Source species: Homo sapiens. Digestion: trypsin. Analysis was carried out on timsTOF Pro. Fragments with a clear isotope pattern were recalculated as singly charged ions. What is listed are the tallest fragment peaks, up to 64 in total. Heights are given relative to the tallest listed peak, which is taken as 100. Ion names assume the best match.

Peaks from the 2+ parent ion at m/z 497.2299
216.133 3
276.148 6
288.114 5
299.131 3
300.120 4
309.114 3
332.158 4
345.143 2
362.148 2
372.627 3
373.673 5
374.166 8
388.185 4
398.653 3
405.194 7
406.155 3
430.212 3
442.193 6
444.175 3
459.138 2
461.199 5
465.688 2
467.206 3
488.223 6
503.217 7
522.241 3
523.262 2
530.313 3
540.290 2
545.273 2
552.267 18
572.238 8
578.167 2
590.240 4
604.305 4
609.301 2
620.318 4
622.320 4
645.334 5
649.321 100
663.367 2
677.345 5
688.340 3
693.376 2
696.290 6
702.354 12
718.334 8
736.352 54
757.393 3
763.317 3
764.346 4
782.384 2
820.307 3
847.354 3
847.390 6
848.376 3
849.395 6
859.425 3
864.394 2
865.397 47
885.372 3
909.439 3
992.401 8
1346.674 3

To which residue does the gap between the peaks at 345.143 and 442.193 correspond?
The separation is 97.050, consistent with proline (P) at residue mass 97.053.

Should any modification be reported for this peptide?
Modifications to report: none.

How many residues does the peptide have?
Peptide length = 9 residues.

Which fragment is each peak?
m/z 405.194: y3
m/z 552.267: y4
m/z 649.321: y5
m/z 736.352: y6
m/z 865.397: y7
m/z 345.143: b4
m/z 442.193: b5
m/z 847.354: b8
m/z 718.334: y6-H2O
m/z 847.390: y7-H2O
m/z 848.376: y7-NH3
m/z 488.223: parent-H2O 2+
m/z 332.158: int(SPF)
m/z 503.217: int(PFEE)

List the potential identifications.
1. GAESPFEEK - very strong

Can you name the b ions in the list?
b4, b5 and b8.

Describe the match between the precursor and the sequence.
Calculated m/z 497.2298 implies an error of +0.2 ppm.

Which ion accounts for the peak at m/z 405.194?
The m/z 405.194 peak is y3, meaning the last 3 residues (EEK), charge 1+.

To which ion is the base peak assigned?
m/z 649.321 is identified as y5, representing the last 5 residues (PFEEK), charge 1+.